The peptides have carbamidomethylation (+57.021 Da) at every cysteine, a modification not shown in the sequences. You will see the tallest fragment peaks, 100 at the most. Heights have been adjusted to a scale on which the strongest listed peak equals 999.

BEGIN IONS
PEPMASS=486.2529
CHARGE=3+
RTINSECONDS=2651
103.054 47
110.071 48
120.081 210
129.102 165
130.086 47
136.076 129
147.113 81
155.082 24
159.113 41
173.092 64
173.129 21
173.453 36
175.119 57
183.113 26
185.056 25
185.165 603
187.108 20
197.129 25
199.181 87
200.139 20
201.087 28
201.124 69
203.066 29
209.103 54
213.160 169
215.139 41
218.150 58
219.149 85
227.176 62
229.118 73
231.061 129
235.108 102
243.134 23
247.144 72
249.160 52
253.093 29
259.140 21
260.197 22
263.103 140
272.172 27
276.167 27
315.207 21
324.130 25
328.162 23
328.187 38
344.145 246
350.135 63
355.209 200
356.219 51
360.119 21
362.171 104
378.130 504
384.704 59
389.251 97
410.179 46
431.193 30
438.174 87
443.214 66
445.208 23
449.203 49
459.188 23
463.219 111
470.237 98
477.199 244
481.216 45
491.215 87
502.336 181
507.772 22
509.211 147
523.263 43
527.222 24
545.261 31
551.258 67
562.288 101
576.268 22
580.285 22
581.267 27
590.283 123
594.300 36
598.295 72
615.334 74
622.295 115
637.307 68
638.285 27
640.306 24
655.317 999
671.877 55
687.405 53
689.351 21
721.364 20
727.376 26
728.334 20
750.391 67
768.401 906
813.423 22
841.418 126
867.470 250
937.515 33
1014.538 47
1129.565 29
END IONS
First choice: VLDDFVIGQDHAK - 0.99
Modified residues: none; Calculated mass: 1455.7358 Da; Matched intensity: 72%; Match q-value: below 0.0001; From protein: ATP-dependent Clp protease ATP-binding subunit ClpX (clpX, A0AA86AJ81); Organism: Sulfurospirillum multivorans
Peak labels: y6+ at 655.32; y7+ at 768.40; a2+ at 185.17; int. DDF at 378.13; y8+ at 867.47; int. LDD at 344.15; int. DDFV at 477.20; immonium F at 120.08; y3+ at 355.21; b2+ at 213.16; y1-H2O+ at 129.10; int. DF at 263.10; int. DD at 231.06; b5+ at 590.28; int. DFV at 362.17; int. DF-CO at 235.11; a5+ at 562.29; y4+ at 470.24; int. GQDH at 438.17; int. LDDF at 491.22; int. FV-CO at 219.15; y1+ at 147.11; int. LD at 229.12; int. FV at 247.14; y5+ at 598.30; y2-NH3+ at 201.12; y6-H2O+ at 637.31; y7-H2O+ at 750.39; b4+ at 443.21; y7++ at 384.70; y2+ at 218.15; int. HA at 209.10; immonium H at 110.07; y9+ at 1014.54; y1-NH3+ at 130.09; b3+ at 328.19; int. DH at 253.09; int. DD-CO at 203.07; y10+ at 1129.57; y5-NH3+ at 581.27; y6-NH3+ at 638.29; int. DHA at 324.13; y6++ at 328.16; y9++ at 507.77; y5-H2O+ at 580.29; b6+ at 689.35; y2-H2O+ at 200.14

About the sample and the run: Species listed for the study: Sulfurospirillum multivorans and Sulfurospirillum cavolei NBRC 109482. Recorded for this sample: material: cells; extract: crude extract, short SDS gel cleanup. Digestion was done with trypsin. Data were collected with HCD fragmentation on Orbitrap Fusion.